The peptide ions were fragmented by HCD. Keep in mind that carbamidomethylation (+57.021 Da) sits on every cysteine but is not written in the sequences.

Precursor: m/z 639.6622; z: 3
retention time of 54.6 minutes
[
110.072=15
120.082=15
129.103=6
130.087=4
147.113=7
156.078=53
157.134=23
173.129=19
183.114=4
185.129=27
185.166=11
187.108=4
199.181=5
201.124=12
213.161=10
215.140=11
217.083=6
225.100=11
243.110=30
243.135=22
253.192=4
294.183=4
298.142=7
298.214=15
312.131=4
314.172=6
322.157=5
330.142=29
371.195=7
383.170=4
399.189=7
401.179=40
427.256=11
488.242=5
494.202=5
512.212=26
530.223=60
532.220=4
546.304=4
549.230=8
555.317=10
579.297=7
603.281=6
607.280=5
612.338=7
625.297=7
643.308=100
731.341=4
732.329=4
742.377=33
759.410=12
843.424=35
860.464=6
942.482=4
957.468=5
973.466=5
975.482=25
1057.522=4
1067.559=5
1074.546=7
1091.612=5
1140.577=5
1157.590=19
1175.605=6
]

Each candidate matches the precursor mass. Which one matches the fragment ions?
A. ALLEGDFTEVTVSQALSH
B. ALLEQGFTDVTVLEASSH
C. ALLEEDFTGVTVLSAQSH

B fits best. Matched b and y ions per candidate: 6 for A, 19 for B and 6 for C.

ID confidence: 0.99
Interpreted peaks: 643.31 is y6; 530.22 is y5; 156.08 is y1; 401.18 is y4; 843.42 is y8; 742.38 is y7; 243.11 is y2; 330.14 is y3; 185.13 is b2; 512.21 is y5-H2O; 975.48 is b9; 157.13 is a2; 243.14 is LE internal; 1157.59 is b11-H2O; 173.13 is VT-CO internal; 298.21 is b3; 120.08 is imm(F); 110.07 is imm(H); 759.41 is b7; 201.12 is VT internal; 225.10 is y2-H2O; 427.26 is b4; 215.14 is LE-CO internal; 185.17 is VL-CO internal; 555.32 is b5; 213.16 is VL internal; 1074.55 is b10; 612.34 is b6; 625.30 is y6-H2O; 371.20 is LEQ internal; 314.17 is LEA internal; 1175.61 is b11; 217.08 is TD internal; 957.47 is b9-H2O; 322.16 is y6++; 183.11 is VT-H2O internal; 1057.52 is y10; 383.17 is y4-H2O; 312.13 is y3-H2O